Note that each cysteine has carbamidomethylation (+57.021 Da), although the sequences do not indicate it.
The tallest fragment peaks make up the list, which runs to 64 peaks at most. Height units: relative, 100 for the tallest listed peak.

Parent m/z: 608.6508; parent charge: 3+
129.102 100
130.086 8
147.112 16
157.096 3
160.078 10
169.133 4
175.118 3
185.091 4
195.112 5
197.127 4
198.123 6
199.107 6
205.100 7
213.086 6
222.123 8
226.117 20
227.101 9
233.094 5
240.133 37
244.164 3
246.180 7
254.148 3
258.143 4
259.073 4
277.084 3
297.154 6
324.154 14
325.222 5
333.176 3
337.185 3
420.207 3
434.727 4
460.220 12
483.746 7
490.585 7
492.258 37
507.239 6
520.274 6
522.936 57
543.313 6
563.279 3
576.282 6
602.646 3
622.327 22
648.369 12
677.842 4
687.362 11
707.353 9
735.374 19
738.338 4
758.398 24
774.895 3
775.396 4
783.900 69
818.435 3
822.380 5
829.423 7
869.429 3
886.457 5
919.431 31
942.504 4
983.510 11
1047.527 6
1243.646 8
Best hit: EKPPEPVKPDVTSSGEK 99%
Modified residues: none
Chemical formula: C79H130N20O29
Precursor error: -0.4 ppm
Matched intensity: 65%
Backbone bonds with an ion: 12 of 16
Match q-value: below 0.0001
From protein: Cysteine and histidine-rich domain-containing protein 1 (CHORDC1, A0A671VPM1)
Location: 67-83
Organism: Sparus aurata
Residues the ladder does not order: E1-K2, P4-E5, P6-V7, V11-T12
What each peak is: 147.112 -> y1, 333.176 -> y3, 420.207 -> y4, 507.239 -> y5, 707.353 -> y7, 822.380 -> y8, 919.431 -> y9, 460.220 -> y9²⁺, 1047.527 -> y10, 1243.646 -> y12, 622.327 -> y12²⁺, 735.374 -> y14²⁺, 490.585 -> y14³⁺, 783.900 -> y15²⁺, 522.936 -> y15³⁺, 258.143 -> b2, 774.895 -> b15²⁺, 129.102 -> y1-H2O, 130.086 -> y1-NH3, 677.842 -> y13-H2O²⁺, 240.133 -> b2-H2O, 337.185 -> b3-H2O, 563.279 -> b5-H2O, 602.646 -> precursor-H2O³⁺, 324.154 -> int PPE, 325.222 -> int PVK, 520.274 -> int PPEPV, 648.369 -> int PPEPVK, 775.396 -> b15²⁺ 13C

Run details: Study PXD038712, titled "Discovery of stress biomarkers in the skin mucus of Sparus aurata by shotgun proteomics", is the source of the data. Derived from Sparus aurata. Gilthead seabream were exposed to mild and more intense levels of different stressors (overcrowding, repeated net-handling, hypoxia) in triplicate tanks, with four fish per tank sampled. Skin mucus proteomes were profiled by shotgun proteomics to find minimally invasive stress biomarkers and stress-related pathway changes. Conditions of this sample: material: skin mucus; treatment: hypoxia. Digestion enzyme: trypsin. Instrument | Q Exactive.